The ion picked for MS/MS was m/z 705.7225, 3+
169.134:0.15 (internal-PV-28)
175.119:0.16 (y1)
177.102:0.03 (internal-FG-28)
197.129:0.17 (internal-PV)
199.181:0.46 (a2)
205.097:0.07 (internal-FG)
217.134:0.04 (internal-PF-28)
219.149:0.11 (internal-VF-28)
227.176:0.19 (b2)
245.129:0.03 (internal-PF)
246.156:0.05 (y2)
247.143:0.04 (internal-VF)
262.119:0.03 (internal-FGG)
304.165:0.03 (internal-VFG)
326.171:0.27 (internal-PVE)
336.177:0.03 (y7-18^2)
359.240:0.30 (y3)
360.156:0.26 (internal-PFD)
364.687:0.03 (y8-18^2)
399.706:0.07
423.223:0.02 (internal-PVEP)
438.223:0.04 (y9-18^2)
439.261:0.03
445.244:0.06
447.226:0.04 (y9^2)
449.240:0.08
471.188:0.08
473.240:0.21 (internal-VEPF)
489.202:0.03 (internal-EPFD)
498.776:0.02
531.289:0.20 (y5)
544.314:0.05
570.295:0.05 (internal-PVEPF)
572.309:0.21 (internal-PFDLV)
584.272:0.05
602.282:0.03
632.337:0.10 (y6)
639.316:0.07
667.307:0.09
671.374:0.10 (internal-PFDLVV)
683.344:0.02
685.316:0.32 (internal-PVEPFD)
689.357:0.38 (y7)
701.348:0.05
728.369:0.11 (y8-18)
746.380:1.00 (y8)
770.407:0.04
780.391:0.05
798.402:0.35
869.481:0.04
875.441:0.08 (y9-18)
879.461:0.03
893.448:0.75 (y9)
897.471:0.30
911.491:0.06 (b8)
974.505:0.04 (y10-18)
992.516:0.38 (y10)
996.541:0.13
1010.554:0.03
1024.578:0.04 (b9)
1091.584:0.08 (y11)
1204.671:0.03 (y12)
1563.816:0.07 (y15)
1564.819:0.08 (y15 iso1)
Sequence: IIPVEPFDLVVFGGTGDLAR [99%]
Mods: none | Monoisotopic mass: 2114.1412 Da | Share of listed intensity explained: 80% | Bonds covered: 13 of 19 | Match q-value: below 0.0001 | Protein's organism: Ruegeria pomeroyi

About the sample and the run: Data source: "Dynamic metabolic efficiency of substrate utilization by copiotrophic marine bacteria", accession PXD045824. Species listed for the study: Alteromonas macleodii and Ruegeria pomeroyi DSS-3. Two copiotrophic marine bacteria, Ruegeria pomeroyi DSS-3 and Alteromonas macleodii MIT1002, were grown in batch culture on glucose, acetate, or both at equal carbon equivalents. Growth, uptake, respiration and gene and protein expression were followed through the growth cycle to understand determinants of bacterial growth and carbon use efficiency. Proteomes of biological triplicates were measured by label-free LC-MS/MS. Experimental condition: strain: DSS-3; material: cells; medium: glucose + acetate. Proteins were cut into peptides with trypsin. Spectra from Orbitrap Fusion.